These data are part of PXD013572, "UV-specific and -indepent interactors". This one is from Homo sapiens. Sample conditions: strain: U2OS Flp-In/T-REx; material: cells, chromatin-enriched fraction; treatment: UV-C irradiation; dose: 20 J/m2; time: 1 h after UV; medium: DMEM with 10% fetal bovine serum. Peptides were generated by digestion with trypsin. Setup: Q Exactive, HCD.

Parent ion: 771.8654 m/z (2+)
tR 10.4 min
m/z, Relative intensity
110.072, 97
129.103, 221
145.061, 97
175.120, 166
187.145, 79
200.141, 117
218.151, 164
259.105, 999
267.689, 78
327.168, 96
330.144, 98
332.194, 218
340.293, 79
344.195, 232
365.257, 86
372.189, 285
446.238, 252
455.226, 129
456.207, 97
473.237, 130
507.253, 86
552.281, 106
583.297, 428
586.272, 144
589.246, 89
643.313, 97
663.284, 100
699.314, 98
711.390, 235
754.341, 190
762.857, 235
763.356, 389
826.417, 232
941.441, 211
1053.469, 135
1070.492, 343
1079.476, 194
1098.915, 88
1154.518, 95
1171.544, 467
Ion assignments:
b3 259.105
y10 1171.544
y5 583.297
prec-NH3++ 763.356
y9 1070.492
b4 372.189
y4 446.238
y6 711.390
prec-H2O++ 762.857
a4 344.195
y7 826.417
y1-H2O 129.103
y3 332.194
y8 941.441
b10-H2O 1079.476
y2 218.151
y10++ 586.272
y9-NH3 1053.469
b5 473.237
b5-H2O 455.226
y2-H2O 200.141
imm. H 110.072
b2 145.061
b5-NH3 456.207
y10-NH3 1154.518
Leading candidate: SGNLTEDDKHNNAK
How sure: very high, 99%
Mods: none; Theoretical neutral mass: 1541.7070 Da; Mass error: +6.0 ppm; Cleavages seen: 11 of 13; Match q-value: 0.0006; Protein: Plastin-3 (PLS3, P13797); Protein's organism: Homo sapiens